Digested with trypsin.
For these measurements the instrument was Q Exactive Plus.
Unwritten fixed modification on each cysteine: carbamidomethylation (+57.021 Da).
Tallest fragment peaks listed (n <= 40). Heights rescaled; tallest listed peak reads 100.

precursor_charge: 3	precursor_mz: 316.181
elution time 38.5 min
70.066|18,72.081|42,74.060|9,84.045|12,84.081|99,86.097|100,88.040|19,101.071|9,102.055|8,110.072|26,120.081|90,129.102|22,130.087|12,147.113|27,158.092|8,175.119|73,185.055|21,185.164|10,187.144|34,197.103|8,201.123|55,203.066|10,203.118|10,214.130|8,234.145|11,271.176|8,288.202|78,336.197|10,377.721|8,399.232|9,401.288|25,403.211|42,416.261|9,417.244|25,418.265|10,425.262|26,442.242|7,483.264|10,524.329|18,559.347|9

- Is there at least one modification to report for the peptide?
  Yes, the peptide is modified: oxidation on M2.

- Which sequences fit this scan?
  KM(ox)FVHLR
Reliability: secure

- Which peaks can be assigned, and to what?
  [(72.081, "imm. V"), (84.081, "imm. K-NH3"), (86.097, "imm. L/I"), (110.072, "imm. H"), (120.081, "imm. F"), (158.092, "y1-NH3"), (175.119, "y1"), (271.176, "y2-NH3"), (288.202, "y2"), (425.262, "y3"), (524.329, "y4")]

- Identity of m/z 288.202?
  m/z 288.202 is due to y2, that is, the last 2 residues (LR), charge 1+.

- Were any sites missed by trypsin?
  1, after K1.

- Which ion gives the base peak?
  The signal at m/z 86.097 is annotated imm. L/I: the immonium ion of leucine or isoleucine.

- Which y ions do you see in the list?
  y1, y2, y3 and y4.